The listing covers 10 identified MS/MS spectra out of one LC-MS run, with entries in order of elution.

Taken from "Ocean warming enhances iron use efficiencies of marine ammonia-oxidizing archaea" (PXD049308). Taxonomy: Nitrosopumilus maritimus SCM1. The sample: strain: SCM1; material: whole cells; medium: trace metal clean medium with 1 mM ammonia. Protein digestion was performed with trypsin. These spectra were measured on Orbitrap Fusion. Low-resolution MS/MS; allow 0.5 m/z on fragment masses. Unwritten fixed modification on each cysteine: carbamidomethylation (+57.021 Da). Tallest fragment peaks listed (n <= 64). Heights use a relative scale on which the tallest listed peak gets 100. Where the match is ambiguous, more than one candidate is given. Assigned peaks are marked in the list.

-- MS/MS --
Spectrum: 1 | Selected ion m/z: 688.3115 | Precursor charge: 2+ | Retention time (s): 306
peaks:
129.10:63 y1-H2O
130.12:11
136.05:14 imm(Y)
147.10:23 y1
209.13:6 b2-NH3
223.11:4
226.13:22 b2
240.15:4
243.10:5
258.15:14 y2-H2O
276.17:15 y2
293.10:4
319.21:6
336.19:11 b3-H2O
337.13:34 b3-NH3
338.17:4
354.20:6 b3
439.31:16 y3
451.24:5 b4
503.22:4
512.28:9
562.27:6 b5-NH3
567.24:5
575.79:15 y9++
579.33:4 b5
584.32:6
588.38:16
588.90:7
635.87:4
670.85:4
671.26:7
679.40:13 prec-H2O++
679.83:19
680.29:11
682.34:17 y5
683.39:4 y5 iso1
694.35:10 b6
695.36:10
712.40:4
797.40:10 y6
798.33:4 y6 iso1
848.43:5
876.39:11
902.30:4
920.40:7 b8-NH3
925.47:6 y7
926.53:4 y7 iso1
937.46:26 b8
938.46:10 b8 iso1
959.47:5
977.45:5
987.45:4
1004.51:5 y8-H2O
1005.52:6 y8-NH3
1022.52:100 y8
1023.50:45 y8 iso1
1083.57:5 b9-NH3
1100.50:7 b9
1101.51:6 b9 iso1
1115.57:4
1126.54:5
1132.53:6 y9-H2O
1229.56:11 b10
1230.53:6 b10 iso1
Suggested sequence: [Gln->pyro-Glu]-QNKPQDNEYEK, probability 0.99
Modified residues: cyclisation to pyroglutamate on the N-terminus
Bond coverage: 8 of 10
Species: Nitrosopumilus maritimus
Measured neutral mass: 1374.608 Da

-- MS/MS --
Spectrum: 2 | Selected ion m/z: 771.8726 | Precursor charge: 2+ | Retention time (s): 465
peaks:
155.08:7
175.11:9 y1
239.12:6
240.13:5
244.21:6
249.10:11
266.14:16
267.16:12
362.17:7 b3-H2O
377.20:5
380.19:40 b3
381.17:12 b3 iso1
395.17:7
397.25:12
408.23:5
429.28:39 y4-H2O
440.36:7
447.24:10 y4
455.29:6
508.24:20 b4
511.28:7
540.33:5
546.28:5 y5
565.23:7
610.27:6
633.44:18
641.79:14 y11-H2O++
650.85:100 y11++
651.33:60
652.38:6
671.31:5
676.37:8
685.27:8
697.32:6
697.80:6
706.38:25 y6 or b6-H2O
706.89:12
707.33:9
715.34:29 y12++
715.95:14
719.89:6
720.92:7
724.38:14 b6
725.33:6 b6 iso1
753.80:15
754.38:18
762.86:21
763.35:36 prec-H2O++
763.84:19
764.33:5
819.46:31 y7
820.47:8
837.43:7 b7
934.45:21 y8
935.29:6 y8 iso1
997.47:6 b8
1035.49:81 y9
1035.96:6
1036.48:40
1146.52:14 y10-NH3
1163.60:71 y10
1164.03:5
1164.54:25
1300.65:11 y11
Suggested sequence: IEHQTDLCVNGTR, probability 0.99
Modified residues: only the fixed ones
Bond coverage: 10 of 12
Species: Nitrosopumilus maritimus
Measured neutral mass: 1541.731 Da

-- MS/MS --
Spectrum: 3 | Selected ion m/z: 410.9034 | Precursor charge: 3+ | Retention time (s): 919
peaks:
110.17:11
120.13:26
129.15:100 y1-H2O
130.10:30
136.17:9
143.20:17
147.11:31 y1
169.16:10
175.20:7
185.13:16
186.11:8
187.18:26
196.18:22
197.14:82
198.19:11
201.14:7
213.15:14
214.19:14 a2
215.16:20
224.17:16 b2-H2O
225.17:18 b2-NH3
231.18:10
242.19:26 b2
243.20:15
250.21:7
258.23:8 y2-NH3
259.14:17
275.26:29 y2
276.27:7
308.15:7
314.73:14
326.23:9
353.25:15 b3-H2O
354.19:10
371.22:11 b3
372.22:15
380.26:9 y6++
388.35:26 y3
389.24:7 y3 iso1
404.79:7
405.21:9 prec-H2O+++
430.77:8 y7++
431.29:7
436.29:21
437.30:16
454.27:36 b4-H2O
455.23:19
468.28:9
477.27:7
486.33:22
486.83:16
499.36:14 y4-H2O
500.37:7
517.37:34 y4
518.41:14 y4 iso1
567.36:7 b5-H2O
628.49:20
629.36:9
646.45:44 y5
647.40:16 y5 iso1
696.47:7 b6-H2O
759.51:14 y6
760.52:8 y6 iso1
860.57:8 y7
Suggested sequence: QIETLEELKK, probability 0.99
Modified residues: none
Bond coverage: 8 of 9
Species: Nitrosopumilus maritimus
Measured neutral mass: 1229.688 Da

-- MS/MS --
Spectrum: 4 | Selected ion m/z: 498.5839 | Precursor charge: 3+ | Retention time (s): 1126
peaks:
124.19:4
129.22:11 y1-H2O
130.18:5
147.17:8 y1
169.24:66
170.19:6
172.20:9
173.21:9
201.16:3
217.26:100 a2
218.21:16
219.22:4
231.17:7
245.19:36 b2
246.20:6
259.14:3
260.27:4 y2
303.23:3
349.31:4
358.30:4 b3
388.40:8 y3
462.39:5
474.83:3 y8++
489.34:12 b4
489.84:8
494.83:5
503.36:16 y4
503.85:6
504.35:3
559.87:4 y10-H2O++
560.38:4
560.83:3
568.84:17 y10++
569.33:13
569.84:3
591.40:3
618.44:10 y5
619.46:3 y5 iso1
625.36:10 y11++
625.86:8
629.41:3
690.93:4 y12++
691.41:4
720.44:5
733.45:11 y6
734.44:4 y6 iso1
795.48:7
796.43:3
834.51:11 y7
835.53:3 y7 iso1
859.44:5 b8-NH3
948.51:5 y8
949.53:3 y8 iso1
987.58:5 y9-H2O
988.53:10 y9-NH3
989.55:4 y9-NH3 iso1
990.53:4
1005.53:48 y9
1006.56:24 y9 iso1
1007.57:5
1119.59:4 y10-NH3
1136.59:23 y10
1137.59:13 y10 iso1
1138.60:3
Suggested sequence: IMIMGNTDDDKLK, probability 0.99
Modified residues: none
Bond coverage: 12 of 12
Species: Nitrosopumilus maritimus
Measured neutral mass: 1492.730 Da

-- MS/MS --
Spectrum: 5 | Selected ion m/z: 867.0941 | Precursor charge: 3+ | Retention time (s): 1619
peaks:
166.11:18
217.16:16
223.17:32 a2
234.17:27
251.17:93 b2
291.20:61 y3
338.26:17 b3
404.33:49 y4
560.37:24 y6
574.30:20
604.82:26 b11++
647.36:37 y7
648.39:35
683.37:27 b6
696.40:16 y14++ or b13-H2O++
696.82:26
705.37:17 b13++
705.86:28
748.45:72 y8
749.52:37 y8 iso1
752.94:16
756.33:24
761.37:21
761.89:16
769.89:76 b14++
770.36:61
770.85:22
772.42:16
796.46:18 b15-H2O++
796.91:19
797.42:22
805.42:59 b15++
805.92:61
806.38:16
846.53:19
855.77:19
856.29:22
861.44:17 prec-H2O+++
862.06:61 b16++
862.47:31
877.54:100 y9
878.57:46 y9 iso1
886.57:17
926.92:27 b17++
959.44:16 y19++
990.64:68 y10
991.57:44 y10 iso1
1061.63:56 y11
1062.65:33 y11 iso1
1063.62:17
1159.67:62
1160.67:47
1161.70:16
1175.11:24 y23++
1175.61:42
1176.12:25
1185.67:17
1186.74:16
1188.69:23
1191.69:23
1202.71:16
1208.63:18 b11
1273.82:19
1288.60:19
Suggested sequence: LHSVFVHSDDASNEALETSGVISGK, probability 0.99
Modified residues: none
Bond coverage: 13 of 24
Species: Nitrosopumilus maritimus
Measured neutral mass: 2598.260 Da

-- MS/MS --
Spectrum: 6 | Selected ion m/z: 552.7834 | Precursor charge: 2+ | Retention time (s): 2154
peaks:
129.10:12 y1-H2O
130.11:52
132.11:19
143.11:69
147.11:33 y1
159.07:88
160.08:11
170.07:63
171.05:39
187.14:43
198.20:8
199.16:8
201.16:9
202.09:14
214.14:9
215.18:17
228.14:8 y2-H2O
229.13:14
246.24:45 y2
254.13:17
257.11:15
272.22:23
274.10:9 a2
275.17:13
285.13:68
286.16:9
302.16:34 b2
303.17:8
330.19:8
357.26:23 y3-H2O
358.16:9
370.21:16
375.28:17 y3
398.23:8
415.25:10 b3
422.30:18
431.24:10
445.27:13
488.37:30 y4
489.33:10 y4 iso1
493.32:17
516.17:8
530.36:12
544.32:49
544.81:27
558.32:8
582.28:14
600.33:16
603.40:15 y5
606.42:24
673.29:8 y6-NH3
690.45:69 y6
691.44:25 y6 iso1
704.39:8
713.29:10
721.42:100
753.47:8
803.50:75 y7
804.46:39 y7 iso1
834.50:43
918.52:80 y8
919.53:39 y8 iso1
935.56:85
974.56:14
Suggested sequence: WDLSDIEVK, probability 0.99
Modified residues: none
Bond coverage: 8 of 8
Species: Nitrosopumilus maritimus
Measured neutral mass: 1103.552 Da

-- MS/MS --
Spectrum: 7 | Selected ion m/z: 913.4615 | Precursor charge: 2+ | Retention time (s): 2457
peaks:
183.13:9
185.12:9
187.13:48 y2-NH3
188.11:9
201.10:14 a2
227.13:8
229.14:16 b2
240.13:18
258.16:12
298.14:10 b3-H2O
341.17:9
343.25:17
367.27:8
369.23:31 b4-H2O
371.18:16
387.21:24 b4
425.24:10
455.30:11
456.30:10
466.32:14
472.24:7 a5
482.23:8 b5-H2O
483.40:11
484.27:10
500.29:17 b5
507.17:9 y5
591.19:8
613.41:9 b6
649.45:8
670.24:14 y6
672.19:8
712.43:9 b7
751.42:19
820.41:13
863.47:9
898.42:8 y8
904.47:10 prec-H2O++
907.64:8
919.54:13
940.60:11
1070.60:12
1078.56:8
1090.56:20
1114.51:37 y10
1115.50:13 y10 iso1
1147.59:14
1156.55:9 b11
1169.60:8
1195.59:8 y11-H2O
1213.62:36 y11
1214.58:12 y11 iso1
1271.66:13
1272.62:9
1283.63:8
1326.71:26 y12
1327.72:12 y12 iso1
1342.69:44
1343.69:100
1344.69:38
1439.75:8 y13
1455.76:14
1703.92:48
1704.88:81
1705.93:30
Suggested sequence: DISAILVSEDIYTDSGK, probability 0.99
Modified residues: none
Bond coverage: 8 of 16
Species: Nitrosopumilus maritimus
Measured neutral mass: 1824.908 Da

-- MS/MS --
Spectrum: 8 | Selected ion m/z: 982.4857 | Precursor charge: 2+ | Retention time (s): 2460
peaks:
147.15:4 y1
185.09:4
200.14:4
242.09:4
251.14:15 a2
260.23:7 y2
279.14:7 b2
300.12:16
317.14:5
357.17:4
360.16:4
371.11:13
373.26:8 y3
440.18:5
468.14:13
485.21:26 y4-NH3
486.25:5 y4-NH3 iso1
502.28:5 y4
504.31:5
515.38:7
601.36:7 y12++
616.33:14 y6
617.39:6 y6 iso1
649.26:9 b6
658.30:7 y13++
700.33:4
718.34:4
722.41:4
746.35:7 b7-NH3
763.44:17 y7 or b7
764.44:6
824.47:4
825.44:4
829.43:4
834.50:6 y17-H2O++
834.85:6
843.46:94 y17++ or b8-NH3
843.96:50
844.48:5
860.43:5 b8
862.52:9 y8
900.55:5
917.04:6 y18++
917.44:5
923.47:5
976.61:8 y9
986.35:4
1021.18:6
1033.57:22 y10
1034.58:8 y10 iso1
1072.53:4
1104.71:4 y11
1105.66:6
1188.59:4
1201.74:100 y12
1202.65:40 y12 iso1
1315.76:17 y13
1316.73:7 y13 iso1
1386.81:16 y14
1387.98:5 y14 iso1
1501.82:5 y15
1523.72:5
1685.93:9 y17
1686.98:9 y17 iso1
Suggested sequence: MFPSDANPAGNVFGGEILK, probability 0.99
Modified residues: none
Bond coverage: 15 of 18
Species: Nitrosopumilus maritimus
Measured neutral mass: 1962.957 Da

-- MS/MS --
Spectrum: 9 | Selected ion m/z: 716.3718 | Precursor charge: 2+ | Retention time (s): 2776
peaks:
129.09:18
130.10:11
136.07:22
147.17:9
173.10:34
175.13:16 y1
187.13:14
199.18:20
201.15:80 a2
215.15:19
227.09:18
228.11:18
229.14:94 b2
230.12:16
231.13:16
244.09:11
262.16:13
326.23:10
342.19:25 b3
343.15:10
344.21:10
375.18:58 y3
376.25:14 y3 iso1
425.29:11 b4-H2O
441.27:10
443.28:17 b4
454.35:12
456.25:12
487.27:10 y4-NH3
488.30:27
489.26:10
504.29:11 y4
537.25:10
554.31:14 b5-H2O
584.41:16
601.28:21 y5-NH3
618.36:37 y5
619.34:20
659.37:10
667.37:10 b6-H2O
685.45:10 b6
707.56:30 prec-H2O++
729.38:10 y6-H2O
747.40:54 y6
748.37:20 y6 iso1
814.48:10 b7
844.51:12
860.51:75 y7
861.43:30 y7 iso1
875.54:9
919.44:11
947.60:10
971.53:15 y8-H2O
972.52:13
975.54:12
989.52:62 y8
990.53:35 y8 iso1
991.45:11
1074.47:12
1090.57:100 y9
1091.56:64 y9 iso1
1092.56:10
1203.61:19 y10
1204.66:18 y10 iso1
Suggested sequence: DLLTELENESIR, probability 0.99
Modified residues: none
Bond coverage: 9 of 11
Species: Nitrosopumilus maritimus
Measured neutral mass: 1430.729 Da

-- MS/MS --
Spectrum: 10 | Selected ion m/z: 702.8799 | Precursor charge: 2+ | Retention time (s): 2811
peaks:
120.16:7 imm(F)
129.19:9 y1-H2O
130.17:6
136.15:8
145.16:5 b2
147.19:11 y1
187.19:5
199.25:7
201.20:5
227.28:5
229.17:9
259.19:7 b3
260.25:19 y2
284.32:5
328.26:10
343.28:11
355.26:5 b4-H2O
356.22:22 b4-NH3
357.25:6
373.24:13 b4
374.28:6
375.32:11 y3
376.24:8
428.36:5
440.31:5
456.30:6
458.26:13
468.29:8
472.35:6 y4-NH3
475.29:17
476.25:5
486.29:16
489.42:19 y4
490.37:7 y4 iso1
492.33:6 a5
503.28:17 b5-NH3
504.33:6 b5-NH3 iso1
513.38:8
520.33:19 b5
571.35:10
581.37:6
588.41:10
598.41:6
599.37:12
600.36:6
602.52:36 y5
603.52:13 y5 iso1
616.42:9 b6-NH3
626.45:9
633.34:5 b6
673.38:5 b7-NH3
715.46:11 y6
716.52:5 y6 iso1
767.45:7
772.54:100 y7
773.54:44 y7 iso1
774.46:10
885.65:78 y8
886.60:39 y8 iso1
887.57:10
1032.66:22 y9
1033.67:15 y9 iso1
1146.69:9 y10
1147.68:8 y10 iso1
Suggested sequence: SGNNFLGILNDIK, probability 0.99
Modified residues: none
Bond coverage: 11 of 12
Species: Nitrosopumilus maritimus
Measured neutral mass: 1403.745 Da